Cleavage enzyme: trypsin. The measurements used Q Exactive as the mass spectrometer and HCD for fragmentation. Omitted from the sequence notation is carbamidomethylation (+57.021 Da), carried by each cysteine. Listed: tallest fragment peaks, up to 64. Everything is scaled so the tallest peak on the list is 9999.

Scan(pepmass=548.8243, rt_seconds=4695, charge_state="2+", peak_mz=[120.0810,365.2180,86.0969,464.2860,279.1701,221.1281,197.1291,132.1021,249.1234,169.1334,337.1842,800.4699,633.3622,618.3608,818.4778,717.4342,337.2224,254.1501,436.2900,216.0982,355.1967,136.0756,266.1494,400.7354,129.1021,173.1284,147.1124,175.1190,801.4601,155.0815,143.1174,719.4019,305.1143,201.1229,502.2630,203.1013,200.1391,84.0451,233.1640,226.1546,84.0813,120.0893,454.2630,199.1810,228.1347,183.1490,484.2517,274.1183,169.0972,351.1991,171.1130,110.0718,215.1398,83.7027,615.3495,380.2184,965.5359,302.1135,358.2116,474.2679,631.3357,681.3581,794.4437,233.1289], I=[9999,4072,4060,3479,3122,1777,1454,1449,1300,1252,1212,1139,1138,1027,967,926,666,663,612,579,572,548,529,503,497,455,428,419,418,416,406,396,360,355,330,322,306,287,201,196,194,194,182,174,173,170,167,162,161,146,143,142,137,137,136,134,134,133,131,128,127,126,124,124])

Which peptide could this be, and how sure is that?
  VPPAVPGVTFL [99%]

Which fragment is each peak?
86.0969 L/I immonium | 120.0810 F immonium | 132.1021 y1 | 143.1174 internal AV-CO | 155.0815 internal PG | 169.0972 internal PA | 169.1334 a2 | 171.1130 internal AV | 173.1284 internal VT-CO | 197.1291 b2 | 201.1229 internal VT | 221.1281 internal TF-CO | 249.1234 internal TF | 254.1501 internal VPG | 266.1494 internal PPA | 279.1701 y2 | 337.2224 a4 | 355.1967 internal PGVT | 365.2180 b4 | 380.2184 y3 | 436.2900 a5 | 464.2860 b5 | 502.2630 internal PGVTF | 615.3495 y6-H2O | 618.3608 b7 | 633.3622 y6 | 717.4342 b8 | 800.4699 b9-H2O | 818.4778 b9 | 965.5359 b10

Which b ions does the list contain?
b2, b4, b5, b7, b8, b9 and b10.

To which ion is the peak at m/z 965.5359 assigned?
For m/z 965.5359, the assignment is b10: the first 10 residues (VPPAVPGVTF), charge 1+.

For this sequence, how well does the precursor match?
The calculated m/z equals 548.8237; accordingly, the error equals +1.1 ppm.